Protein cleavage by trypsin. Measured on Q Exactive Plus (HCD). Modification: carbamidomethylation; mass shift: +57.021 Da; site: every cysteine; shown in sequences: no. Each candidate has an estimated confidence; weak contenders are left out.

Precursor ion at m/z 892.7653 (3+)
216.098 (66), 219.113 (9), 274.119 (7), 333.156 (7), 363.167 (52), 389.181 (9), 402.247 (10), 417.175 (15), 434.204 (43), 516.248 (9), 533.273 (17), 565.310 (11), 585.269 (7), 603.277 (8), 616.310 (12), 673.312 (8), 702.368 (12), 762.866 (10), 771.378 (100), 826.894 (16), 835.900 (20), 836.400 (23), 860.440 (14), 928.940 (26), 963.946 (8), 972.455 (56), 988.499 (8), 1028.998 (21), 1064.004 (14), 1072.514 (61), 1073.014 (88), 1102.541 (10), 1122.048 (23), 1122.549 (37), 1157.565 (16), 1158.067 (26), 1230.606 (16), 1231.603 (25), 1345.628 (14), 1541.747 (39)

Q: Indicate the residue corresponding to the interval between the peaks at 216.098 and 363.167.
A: The gap is 147.069, which matches phenylalanine (F), residue mass 147.068.

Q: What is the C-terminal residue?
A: The residue is arginine (R).

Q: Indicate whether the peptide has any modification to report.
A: None to report.

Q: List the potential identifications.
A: TNFAVSLSWEPVDQNQGTHYQVR - 99%

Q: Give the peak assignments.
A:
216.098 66 b2
219.113 9 FA internal
274.119 7 SW internal
333.156 7 NFA internal
363.167 52 b3
389.181 9 ?
402.247 10 y3
417.175 15 b4-NH3
434.204 43 b4
516.248 9 b5-NH3
533.273 17 b5
565.310 11 y4
585.269 7 ?
603.277 8 b6-NH3
616.310 12 ?
673.312 8 y11²⁺
702.368 12 y5
762.866 10 y13-NH3²⁺
771.378 100 y13²⁺
826.894 16 y14-H2O²⁺
835.900 20 y14²⁺
836.400 23 y14²⁺+i
860.440 14 y7
928.940 26 y15²⁺
963.946 8 y16-NH3²⁺
972.455 56 y16²⁺
988.499 8 y8
1028.998 21 y17²⁺
1064.004 14 y18-NH3²⁺
1072.514 61 y18²⁺
1073.014 88 y18²⁺+i
1102.541 10 y9
1122.048 23 y19²⁺
1122.549 37 y19²⁺+i
1157.565 16 y20²⁺
1158.067 26 y20²⁺+i
1230.606 16 y10
1231.603 25 ?
1345.628 14 y11
1541.747 39 y13

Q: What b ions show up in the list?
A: b2, b3, b4 and b5.

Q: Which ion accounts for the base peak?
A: The peak at m/z 771.378 is the ion y13²⁺, which here means the last 13 residues (PVDQNQGTHYQVR), charge 2+.